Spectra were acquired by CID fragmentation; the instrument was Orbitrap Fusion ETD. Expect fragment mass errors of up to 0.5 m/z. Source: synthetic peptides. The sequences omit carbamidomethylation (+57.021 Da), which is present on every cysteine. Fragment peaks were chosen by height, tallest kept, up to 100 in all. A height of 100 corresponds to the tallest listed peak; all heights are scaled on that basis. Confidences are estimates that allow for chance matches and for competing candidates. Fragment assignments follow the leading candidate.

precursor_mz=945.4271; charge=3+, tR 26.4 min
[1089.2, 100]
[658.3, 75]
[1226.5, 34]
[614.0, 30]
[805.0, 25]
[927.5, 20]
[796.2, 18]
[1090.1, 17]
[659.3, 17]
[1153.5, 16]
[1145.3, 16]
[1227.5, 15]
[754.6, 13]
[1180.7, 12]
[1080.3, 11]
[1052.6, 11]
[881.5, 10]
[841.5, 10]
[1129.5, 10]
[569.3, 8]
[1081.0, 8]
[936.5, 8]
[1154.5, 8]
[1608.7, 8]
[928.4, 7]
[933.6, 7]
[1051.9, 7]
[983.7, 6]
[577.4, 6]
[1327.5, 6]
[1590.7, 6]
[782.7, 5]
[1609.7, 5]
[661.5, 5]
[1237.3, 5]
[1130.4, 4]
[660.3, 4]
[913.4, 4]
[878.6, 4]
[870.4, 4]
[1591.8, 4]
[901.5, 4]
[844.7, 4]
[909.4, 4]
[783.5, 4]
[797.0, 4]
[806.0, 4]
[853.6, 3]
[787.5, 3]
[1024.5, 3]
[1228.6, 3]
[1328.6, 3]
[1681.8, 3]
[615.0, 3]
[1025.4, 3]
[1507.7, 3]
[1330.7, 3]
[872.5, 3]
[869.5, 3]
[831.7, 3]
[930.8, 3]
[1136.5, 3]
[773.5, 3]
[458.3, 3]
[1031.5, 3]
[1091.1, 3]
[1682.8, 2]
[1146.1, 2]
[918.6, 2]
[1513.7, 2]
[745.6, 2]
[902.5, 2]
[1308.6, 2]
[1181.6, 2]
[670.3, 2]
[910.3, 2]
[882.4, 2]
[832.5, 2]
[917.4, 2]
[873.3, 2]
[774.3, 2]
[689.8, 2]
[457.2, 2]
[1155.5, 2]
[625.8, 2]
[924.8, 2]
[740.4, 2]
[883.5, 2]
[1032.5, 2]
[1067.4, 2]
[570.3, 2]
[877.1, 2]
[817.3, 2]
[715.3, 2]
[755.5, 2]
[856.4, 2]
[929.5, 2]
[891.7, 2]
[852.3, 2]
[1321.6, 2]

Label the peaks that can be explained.
457.2 = b4-H2O, 569.3 = b16(3+), 614.0 = y10(2+), 625.8 = b11(2+), 658.3 = y5, 659.3 = y5 iso1, 661.5 = b12(2+), 689.8 = b13(2+), 754.6 = b14(2+), 796.2 = b15-H2O(2+) or b15-NH3(2+), 805.0 = b15(2+), 841.5 = y15(2+), 869.5 = b7, 1031.5 = b19(2+), 1051.9 = y19(2+), 1080.3 = b20-H2O(2+) or b20-NH3(2+), 1089.2 = b20(2+), 1129.5 = y9, 1130.4 = y9 iso1, 1145.3 = y20(2+), 1153.5 = b10, 1154.5 = b10 iso1, 1180.7 = y21(2+), 1226.5 = y10, 1227.5 = y10 iso1, 1237.3 = y22(2+), 1321.6 = b12, 1327.5 = y11, 1328.6 = y11 iso1, 1330.7 = b24(2+), 1507.7 = b14, 1513.7 = y13, 1590.7 = b15-H2O, 1591.8 = b15-H2O iso1, 1608.7 = b15, 1609.7 = b15 iso1, 1681.8 = y15, 1682.8 = y15 iso1

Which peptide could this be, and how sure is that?
NSCLAWHRGAPAGETPPVCDPCPER
Reliability: near certain

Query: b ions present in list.
b7, b10, b11, b12, b13, b14, b15, b16, b19, b20 and b24.

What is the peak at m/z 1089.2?
Ion b20(2+) is the peak at m/z 1089.2: the first 20 residues (NSCLAWHRGAPAGETPPVCD), charge 2+.